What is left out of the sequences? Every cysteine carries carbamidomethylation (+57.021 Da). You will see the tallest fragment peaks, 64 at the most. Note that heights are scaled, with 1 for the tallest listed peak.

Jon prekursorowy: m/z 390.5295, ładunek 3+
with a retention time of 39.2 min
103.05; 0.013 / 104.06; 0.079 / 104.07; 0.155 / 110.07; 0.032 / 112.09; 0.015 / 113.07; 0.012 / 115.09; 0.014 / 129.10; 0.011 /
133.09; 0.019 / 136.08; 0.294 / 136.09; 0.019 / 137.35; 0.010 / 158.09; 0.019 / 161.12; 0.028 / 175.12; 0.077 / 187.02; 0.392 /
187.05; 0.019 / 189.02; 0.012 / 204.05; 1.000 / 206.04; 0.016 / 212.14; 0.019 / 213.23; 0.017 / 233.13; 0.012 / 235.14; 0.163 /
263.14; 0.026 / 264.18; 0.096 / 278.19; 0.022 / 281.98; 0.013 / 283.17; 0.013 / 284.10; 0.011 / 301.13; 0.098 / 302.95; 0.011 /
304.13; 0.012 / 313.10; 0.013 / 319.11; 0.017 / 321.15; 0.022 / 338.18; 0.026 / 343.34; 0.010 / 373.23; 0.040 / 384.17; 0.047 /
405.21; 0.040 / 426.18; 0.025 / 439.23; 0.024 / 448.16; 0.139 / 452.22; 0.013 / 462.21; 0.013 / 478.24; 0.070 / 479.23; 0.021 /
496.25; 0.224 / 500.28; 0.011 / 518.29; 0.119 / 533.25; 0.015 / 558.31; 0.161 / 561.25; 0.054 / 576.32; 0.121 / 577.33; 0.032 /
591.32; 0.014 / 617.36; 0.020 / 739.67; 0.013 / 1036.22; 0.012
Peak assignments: 110.07 is imm(H), 112.09 is imm(R-NH3), 136.08 is imm(Y), 158.09 is y(1)-NH3, 175.12 is y(1), 301.13 is b(2), 321.15 is y(2)-NH3, 338.18 is y(2), 384.17 is b(3)-CH4SO, 439.23 is y(3), 448.16 is b(3), 478.24 is y(4)-H2O, 496.25 is y(4), 561.25 is b(4)
Proposed peptide: YHM[Oxidation]LLGTYR (firm)
Mods: oxidation on M3
Molecular formula: C53H80N14O14S
Theoretical neutral mass: 1168.5699 Da
Error: -2.8 ppm
Explained intensity: 28%
Protein: Stabilin-2 (STAB2, Q8WWQ8)

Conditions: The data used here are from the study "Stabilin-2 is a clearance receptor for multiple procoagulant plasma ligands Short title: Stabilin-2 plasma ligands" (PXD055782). Species of origin: Homo sapiens. The sample: material: cultured cells incubated with human plasma; treatment: human plasma and biotin (TurboID proximity labeling); extract: streptavidin pull-down of biotinylated proteins. The protease here was trypsin. Spectra were recorded on Q Exactive using HCD fragmentation.